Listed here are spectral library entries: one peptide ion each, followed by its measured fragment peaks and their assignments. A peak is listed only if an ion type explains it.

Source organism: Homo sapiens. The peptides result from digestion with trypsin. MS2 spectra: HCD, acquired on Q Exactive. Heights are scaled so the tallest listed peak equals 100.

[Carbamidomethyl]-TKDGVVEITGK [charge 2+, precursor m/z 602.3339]
```
129.102 = 100 "y1-18"
130.086 = 10 "y1-17"
131.082 = 28 "a1"
147.113 = 12 "y1"
186.124 = 7 "y2-18"
204.135 = 27 "y2"
215.139 = 2 "int. IT"
229.118 = 5 "int. VE"
244.130 = 3 "int. KD"
256.165 = 2 "int. GVV"
269.162 = 10 "b2-18"
272.124 = 15 "int. DGV"
287.172 = 24 "b2"
305.183 = 31 "y3"
371.194 = 2 "int. DGVV"
400.219 = 2 "int. KDGV"
402.199 = 11 "b3"
418.268 = 12 "y4"
514.784 = 2 "y10-17(2+)"
523.295 = 2 "y10(2+)"
547.309 = 8 "y5"
593.827 = 2 "precursor-17(2+)"
646.380 = 11 "y6"
745.440 = 2 "y7"
786.395 = 2 "b7"
802.471 = 14 "y8"
899.478 = 5 "b8"
900.465 = 2 "y9-17"
917.495 = 58 "y9"
1045.588 = 5 "y10"
```
Conf.: 85%